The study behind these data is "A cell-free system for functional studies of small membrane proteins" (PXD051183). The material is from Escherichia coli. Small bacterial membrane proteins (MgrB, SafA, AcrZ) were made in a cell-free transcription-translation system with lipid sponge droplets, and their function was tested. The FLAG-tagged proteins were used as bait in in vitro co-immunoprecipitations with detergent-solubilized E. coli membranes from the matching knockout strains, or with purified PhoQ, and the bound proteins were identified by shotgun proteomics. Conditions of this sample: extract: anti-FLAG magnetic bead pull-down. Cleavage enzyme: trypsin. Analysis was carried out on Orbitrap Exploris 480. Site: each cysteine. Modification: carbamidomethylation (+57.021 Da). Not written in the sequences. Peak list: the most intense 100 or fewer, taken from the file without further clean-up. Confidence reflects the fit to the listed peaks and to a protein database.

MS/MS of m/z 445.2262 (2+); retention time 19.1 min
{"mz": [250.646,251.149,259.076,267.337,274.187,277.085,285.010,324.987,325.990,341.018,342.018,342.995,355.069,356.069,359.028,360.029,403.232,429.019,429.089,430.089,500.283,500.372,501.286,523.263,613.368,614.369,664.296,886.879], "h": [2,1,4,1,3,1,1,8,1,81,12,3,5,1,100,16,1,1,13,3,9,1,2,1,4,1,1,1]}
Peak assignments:
- y4++, 250.646
- y4++ M+1, 251.149
- b2-H2O, 259.076
- y2, 274.187
- b2, 277.085
- y3, 403.232
- y4, 500.283
- y4 M+1, 501.286
- y5, 613.368
- y5 M+1, 614.369
Proposed peptide: EM[Oxidation]LPEVR
Posterior probability: 0.90
Next best: none
Modified residues: oxidation on M2 | Chemical formula: C37H64N10O13S | Calculated monoisotopic mass: 888.4375 Da | Precursor error: +0.4 ppm | Source protein: Glycerol kinase (glpK, P0A6F4) | Position in protein: 213-219 | Organism: Escherichia coli | Measured neutral mass: 888.438 Da | Residues whose order the peaks leave open: E1-M2, V6-R7